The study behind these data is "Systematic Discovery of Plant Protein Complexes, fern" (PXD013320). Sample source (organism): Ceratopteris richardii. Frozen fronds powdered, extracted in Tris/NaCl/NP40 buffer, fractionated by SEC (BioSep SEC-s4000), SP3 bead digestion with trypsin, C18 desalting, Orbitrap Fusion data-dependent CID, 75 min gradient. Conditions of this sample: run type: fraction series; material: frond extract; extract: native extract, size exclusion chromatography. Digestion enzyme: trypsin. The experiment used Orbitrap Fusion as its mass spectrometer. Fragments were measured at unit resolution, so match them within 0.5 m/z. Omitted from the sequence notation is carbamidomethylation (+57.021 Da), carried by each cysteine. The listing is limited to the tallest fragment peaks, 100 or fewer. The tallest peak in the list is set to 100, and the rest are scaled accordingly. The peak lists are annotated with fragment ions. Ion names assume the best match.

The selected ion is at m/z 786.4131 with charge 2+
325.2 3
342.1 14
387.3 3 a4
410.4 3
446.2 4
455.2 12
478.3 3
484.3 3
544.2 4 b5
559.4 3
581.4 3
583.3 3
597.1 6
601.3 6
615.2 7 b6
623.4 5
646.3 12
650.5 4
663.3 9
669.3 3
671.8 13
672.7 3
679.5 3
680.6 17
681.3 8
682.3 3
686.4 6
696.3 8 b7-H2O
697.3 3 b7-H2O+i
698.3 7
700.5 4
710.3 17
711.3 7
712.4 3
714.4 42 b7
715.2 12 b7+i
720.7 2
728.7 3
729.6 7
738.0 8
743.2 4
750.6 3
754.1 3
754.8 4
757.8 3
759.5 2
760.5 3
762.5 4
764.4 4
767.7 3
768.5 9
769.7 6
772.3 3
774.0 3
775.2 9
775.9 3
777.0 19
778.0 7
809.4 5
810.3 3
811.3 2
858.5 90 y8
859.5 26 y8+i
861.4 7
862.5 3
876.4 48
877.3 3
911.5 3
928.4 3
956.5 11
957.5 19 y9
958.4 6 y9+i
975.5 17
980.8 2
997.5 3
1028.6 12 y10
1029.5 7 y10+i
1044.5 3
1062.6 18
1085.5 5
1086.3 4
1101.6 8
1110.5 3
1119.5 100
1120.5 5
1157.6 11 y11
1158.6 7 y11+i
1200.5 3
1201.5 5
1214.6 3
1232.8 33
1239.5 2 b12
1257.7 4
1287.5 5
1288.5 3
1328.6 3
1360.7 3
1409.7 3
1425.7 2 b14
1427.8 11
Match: LSDVEAVPLAEDVSK
Confidence in the match: very high
Alternatives: -
Modifications: none; Formula: C68H114N16O26; Explained intensity: 29%; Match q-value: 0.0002; Protein: Glutaredoxin domain-containing protein (KP509_17G082900, A0A8T2SXE7); Location: 70-84; Precursor neutral mass: 1570.812 Da